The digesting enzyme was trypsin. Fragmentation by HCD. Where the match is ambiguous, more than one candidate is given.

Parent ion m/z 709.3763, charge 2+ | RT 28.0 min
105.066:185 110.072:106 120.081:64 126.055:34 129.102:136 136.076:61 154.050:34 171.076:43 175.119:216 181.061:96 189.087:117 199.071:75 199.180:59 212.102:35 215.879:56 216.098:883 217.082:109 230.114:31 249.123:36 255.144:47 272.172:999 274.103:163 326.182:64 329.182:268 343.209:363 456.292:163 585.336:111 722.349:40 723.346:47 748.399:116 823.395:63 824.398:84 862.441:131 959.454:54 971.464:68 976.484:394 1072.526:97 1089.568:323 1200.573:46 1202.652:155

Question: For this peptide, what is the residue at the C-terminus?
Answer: Arginine, R.

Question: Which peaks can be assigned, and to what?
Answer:
  136.08 imm Y
  175.12 y(1)
  199.07 b(2)-NH3
  216.10 b(2)
  326.18 y(3)-NH3
  329.18 b(3)
  343.21 y(3)
  456.29 y(4)
  585.34 y(5)
  748.40 y(6)
  862.44 y(7)
  959.45 y(8)-NH3
  976.48 y(8)
  1089.57 y(9)
  1202.65 y(10)

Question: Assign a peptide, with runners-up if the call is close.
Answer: SQIINNYEIPAR
Chance of being right: 99%
Alternative assignments: none

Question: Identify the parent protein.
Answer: Kinesin light chain (EmuJ_000211900, A0A087W1F0), residues 180 to 191.

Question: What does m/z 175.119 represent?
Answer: The signal at m/z 175.119 corresponds to y(1), namely the last residue (R), charge 1+.